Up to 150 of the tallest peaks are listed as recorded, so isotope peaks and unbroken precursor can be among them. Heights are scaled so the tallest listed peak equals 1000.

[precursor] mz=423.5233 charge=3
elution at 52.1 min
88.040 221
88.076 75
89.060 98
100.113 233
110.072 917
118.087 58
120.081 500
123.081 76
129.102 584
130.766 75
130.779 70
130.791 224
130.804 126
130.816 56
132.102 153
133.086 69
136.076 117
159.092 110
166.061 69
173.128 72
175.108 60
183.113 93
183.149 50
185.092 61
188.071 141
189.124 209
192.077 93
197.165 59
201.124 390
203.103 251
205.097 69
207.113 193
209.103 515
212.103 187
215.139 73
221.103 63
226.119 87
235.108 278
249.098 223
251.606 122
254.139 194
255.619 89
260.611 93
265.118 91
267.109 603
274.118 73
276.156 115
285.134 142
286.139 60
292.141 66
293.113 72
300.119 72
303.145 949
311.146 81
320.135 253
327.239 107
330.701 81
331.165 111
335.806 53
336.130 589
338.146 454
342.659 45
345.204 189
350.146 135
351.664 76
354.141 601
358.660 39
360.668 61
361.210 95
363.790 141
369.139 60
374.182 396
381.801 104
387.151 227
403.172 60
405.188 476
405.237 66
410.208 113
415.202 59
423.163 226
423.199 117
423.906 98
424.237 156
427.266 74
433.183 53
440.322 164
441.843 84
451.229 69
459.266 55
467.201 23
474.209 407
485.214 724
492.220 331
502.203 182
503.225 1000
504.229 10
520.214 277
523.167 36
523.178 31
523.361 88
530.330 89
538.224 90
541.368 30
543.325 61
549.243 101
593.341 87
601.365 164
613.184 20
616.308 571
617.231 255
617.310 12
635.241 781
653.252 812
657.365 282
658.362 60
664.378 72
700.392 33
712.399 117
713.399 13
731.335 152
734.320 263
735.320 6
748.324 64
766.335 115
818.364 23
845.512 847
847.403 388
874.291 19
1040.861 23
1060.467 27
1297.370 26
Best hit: EHSPSDLEAHF (0.99)
Mods: none
Formula: C55H77N15O20
Precursor mass error: +0.9 ppm
Intensity explained: 48%
Order not shown by the fragments: E1-H2, H10-F11
Ions assigned:
y4: 503.225
y2: 303.145
imm. H: 110.072
b6: 653.252
b6-H2O: 635.241
y4-H2O: 485.214
b2: 267.109
b3: 354.141
b3-H2O: 336.130
y5: 616.308
internal AH: 209.103
imm. F: 120.081
internal EAH: 338.146
y3: 374.182
b5-H2O: 520.214
internal EAH-H2O: 320.135
internal SPSD: 387.151
b2-H2O: 249.098
imm. D: 88.040
y6: 731.335
y2-H2O: 285.134
b7: 766.335
b5-H2O^2: 260.611
b5: 538.224
internal PSD: 300.119
internal LEAH: 451.229
b7-H2O: 748.324
internal SP: 185.092
y2-H2O M+1: 286.139
b4-H2O: 433.183
y7: 818.364
y5 M+1: 617.310
y4 M+1: 504.229

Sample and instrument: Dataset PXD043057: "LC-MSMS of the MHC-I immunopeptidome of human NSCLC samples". Sample organism: Homo sapiens. No protease was used to prepare these peptides. Instrument = orbitrap.